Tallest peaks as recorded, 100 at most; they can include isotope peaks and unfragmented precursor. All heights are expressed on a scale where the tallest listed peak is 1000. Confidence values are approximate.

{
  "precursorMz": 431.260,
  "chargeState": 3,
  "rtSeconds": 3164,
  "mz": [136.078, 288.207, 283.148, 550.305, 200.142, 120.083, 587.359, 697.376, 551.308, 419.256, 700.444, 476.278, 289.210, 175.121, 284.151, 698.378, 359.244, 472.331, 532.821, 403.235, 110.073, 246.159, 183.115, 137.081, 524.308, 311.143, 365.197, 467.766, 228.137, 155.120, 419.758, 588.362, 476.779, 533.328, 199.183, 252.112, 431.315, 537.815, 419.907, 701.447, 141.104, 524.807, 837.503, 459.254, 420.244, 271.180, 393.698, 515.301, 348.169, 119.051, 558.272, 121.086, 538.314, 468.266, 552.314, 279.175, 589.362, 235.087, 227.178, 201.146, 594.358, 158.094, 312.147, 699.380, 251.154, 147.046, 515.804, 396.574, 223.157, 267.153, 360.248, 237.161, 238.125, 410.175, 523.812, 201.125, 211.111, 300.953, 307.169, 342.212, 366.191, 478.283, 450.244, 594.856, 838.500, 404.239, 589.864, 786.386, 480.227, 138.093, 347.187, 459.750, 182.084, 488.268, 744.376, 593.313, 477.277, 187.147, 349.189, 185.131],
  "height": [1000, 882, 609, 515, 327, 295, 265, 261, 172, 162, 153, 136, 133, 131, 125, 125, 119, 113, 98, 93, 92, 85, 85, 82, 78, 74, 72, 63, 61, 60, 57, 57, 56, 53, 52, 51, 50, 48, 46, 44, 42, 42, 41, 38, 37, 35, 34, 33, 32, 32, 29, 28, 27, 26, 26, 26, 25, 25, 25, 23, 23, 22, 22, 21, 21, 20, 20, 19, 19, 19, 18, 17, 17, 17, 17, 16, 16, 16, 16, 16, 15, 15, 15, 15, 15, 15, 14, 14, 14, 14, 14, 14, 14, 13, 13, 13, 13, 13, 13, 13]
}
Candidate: NLLNHIDILAR
Reliability: 0.99
Not ruled out: nothing close
Chemical formula: C57H98N18O16 | Cleavages seen: 9 of 10 | Taxon: Carnobacterium maltaromaticum | Stretches of unproven order: N1-L2
Assignments: 200.142 a2, 587.359 y5, 419.256 y7^2, 700.444 y6, 476.278 y8^2, 175.121 y1, 359.244 y3, 472.331 y4, 532.821 y9^2, 110.073 imm H, 246.159 y2, 524.308 y9-17^2, 365.197 internal LNH, 467.766 y8-17^2, 228.137 b2, 419.758 y7^2 iso1, 588.362 y5 iso1, 476.779 y8^2 iso1, 533.328 y9^2 iso1, 701.447 y6 iso1, 524.807 y9-17^2 iso1, 837.503 y7, 515.301 b9-17^2, 468.266 y8-17^2 iso1, 589.362 y5 iso2, 201.146 a2 iso1, 158.094 y1-17, 515.804 b9-17^2 iso1, 360.248 y3 iso1, 523.812 b9^2, 211.111 b2-17, 478.283 internal LLNH, 838.500 y7 iso1, 480.227 internal NHID, 477.277 y8^2 iso2

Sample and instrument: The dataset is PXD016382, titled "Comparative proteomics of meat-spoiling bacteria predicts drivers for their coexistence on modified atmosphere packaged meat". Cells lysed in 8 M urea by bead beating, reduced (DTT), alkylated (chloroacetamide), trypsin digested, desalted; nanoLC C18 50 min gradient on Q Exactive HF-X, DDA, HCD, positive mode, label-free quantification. Conditions of this sample: material: bacterial cells; medium: meat simulation medium; time: exponential growth phase. Proteolysis was carried out with trypsin. Data were collected with HCD fragmentation on Q Exactive HF-X.